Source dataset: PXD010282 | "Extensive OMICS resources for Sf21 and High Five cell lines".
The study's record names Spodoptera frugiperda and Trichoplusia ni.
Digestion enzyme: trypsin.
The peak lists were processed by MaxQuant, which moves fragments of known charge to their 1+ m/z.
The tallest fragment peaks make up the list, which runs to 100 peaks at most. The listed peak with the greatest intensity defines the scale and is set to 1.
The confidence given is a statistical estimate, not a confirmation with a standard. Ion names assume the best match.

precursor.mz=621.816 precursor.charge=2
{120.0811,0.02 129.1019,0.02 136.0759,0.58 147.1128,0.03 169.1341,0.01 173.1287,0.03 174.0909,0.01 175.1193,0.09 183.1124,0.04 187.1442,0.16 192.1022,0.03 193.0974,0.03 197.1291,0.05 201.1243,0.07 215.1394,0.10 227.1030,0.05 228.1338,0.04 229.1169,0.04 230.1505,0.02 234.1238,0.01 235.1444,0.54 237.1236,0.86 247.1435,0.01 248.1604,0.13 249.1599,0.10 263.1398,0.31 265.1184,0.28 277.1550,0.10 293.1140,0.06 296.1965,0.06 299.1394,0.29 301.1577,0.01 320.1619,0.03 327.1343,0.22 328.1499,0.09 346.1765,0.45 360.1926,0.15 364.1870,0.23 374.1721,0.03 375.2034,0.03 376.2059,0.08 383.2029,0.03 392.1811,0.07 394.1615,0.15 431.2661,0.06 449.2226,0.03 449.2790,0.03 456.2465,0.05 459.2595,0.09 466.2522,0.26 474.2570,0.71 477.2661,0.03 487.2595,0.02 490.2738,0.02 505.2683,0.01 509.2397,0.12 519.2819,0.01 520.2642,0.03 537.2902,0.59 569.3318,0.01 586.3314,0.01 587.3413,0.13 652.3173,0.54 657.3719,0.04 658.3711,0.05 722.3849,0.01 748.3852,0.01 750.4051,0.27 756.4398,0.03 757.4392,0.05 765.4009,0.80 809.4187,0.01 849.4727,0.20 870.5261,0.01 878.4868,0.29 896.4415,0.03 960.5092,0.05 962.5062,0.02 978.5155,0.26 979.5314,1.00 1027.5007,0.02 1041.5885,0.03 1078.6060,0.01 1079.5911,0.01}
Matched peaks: 147.11 y1; 248.16 y2; 474.26 y4; 587.34 y5; 750.41 y6; 849.47 y7; 978.52 y8; 265.12 b2; 394.16 b3; 129.10 y1-H2O; 230.15 y2-H2O; 456.25 y4-H2O; 569.33 y5-H2O; 960.51 y8-H2O; 237.12 a2; 328.15 int(PET); 374.17 int(YEV-H2O); 392.18 int(YEV); 505.27 int(EVYL); 136.08 imm Y
Leading candidate: TYEVYLPETK, likely / TYEVYIPETK, unlikely
Precursor neutral mass: 1241.617 Da